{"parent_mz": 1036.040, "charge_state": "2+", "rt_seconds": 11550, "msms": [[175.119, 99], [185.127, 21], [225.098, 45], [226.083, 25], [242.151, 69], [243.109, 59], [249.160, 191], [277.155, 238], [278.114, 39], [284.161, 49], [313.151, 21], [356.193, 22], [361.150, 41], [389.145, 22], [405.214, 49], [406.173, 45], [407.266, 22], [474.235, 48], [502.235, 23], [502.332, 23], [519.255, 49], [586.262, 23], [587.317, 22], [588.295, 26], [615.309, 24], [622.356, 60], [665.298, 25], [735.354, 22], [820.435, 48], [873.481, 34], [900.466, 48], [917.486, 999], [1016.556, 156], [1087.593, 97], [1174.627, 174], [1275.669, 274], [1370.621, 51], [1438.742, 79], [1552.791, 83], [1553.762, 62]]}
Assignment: LYIQNYTSAVPGTC[+57.0215]LTIR isolated at M+1
Estimated probability: 90%
Modified residues: carbamidomethylation on C14; Formula: C92H148N24O28S; Observed mass: 2070.065 Da (M+1 peak); Stretches of unproven order: L1-Y2, I3-Q4, G12-C14, L15-I17
Fragment annotation: y1 175.12, y4 502.33, y7 820.44, y8 917.49, y9 1016.56, y10 1087.59, y11 1174.63, y12 1275.67, y13 1438.74, y14 1552.79, b2 277.16, y8-17 900.47, b5-17 615.31, a2 249.16, internal-IQ 242.15, internal-QN 243.11, internal-NY 278.11, internal-IQN 356.19, internal-YIQ 405.21, internal-QNY 406.17, internal-YIQN 519.26

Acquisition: The origin of the sample is Homo sapiens. Conditions of this sample: material: eutopic endometrial stromal cells; method: SILAC spike-in standard, Q Exactive LC-MS/MS. Enzyme used for proteolysis: trypsin. Ions fragmented via HCD.